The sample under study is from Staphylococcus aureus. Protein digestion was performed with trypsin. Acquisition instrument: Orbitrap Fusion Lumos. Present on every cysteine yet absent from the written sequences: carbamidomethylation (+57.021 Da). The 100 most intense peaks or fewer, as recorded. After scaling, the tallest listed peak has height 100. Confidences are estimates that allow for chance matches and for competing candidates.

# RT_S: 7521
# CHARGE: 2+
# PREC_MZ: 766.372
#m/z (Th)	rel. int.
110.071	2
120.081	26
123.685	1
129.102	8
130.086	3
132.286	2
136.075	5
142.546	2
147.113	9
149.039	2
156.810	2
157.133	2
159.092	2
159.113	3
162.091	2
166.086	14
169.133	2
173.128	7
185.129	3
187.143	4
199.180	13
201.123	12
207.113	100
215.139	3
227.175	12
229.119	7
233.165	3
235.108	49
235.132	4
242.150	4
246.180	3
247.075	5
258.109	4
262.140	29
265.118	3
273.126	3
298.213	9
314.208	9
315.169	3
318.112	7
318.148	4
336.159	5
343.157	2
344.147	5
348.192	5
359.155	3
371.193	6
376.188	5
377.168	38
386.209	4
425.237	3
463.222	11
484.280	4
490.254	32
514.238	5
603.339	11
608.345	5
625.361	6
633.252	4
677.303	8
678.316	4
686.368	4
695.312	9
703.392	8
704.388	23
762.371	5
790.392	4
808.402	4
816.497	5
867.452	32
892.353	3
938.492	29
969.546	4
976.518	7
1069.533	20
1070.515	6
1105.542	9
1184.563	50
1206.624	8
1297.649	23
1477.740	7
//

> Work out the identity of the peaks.
| m/z | ion |
|---|---|
| 147.113 | y(1) +K |
| 262.140 | y(2) +D |
| 377.168 | y(3) +N(+0.98) |
| 490.254 | y(4) +L |
| 603.339 | y(5) +L |
| 704.388 | y(6) +T |
| 867.452 | y(7) +Y |
| 938.492 | y(8) +A |
| 1069.533 | y(9) +M |
| 1184.563 | y(10) +D |
| 1297.649 | y(11) +I |
| 235.108 | b(2) +SF |
| 348.192 | b(3) +I |
| 463.222 | b(4) +D |
| 129.102 | y(1)-H2O |
| 130.086 | y(1)-NH3 |
| 359.155 | y(3)-H2O |
| 686.368 | y(6)-H2O |
| 207.113 | a(2) |
| 199.180 | int. LL-CO |
| 201.123 | int. ID-CO |
| 215.139 | int. TL |
| 227.175 | int. LL |
| 229.119 | int. ID |
| 247.075 | int. DM |
| 318.112 | int. DMA |
| 318.148 | int. AYT-H2O |
| 336.159 | int. AYT |
| 344.147 | int. LN(+0.98)D |
| 376.188 | int. FID |
| 120.081 | immonium F |
| 136.075 | immonium Y |

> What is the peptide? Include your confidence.
SFIDMAYTLLN(+0.98)DK 98%

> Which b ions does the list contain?
b2, b3 and b4.

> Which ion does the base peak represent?
The ion at m/z 207.113 is a(2), corresponding to the first 2 residues (SF), charge 1+, minus CO.